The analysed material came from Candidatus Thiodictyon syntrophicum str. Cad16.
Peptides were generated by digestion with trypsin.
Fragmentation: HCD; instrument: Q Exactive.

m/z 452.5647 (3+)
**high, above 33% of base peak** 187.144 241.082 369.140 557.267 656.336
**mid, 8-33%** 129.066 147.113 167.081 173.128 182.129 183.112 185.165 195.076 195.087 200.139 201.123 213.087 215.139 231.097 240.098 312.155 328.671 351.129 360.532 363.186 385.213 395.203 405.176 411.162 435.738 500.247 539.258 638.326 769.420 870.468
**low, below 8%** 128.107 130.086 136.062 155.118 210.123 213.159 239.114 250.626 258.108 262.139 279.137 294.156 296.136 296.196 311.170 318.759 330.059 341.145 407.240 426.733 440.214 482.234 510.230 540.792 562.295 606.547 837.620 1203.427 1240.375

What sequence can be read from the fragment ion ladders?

A neutral mass of 1354.672 Da follows from the precursor at m/z 452.5647 with charge 3+.

y-ion series, C-terminus onward, starting at 19.018 (water plus a proton):
y1 147.113: +128.095 = K
y2 262.139: +115.026 = D
y3 363.186: +101.047 = T
y4 500.247: +137.061 = H
y5 557.267: +57.020 = G
y6 656.336: +99.069 = V
y7 769.420: +113.084 = L/I
y8 870.468: +101.048 = T
What remains between the final y ion and the whole peptide (MH+)? 485.21 = an unresolved gap

Sequence with mass gaps: [gap 485.21]TLVGHTDK. L stands for leucine or isoleucine, which have the same mass.

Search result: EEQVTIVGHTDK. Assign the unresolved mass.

The gap of 485.21 is EEQV, calculated 485.212.
The peptide's calculated mass is 1354.673 Da.

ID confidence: secure
Peak assignments: {"y1+": 147.113, "y2+": 262.139, "y3+": 363.186, "y4+": 500.247, "y4++": 250.626, "y5+": 557.267, "y5++": 279.137, "y6+": 656.336, "y6++": 328.671, "y7+": 769.420, "y7++": 385.213, "y8+": 870.468, "y8++": 435.738, "y1-NH3+": 130.086, "y4-H2O+": 482.234, "y5-H2O+": 539.258, "y6-H2O+": 638.326, "y8-H2O++": 426.733, "y10-NH3++": 540.792, "b2-H2O+": 241.082, "b3-H2O+": 369.140, "a2+": 231.097, "int VT-CO": 173.128, "int VT-H2O": 183.112, "int IV-CO": 185.165, "int TI-CO": 187.144, "int GH": 195.087, "int VT": 201.123, "int IV": 213.159, "int TI": 215.139, "int HT": 239.114, "int EQ-H2O": 240.098, "int EQ": 258.108, "int VGH": 294.156, "int GHT": 296.136, "int VGHT": 395.203, "int IVGH": 407.240, "int GHTD": 411.162}